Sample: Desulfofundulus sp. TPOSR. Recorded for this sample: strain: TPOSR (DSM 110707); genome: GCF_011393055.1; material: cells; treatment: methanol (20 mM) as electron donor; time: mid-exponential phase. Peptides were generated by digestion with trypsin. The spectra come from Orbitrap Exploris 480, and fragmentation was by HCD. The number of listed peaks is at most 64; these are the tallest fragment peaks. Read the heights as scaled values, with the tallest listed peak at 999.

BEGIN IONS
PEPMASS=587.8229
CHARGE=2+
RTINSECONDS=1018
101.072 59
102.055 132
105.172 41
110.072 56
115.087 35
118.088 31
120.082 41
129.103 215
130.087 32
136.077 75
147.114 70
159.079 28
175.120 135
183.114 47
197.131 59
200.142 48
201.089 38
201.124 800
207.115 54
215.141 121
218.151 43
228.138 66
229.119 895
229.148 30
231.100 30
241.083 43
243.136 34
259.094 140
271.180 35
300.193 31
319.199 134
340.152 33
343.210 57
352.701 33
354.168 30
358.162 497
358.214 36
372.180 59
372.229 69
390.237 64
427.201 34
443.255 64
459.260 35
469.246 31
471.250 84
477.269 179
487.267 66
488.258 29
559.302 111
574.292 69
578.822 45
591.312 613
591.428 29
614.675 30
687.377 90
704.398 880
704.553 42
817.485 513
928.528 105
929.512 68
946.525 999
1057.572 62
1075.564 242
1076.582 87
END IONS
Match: VEEILNSATAK [99%]
PTMs: none; Monoisotopic mass: 1173.6241 Da; Bond coverage: 10 of 10; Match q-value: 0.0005; Order taken from the database: none
Peak identities:
mz,ion
102.055,immonium E
129.103,y1-18
130.087,y1-17
147.114,y1
159.079,int. SA
200.142,y2-18
201.124,a2
215.141,int. EI-28
218.151,y2
228.138,int. LN
229.119,b2
231.100,int. EE-28
241.083,int. EE-18
243.136,int. EI
259.094,int. EE
319.199,y3
340.152,b3-18
352.701,y7^2
354.168,int. EEI-18
358.162,b3
372.180,int. EEI
372.229,y4-18
390.237,y4
443.255,a4
459.260,y5-18
471.250,b4
477.269,y5
574.292,y6-17
578.822,prec-18^2
591.312,y6
687.377,y7-17
704.398,y7
817.485,y8
946.525,y9
1075.564,y10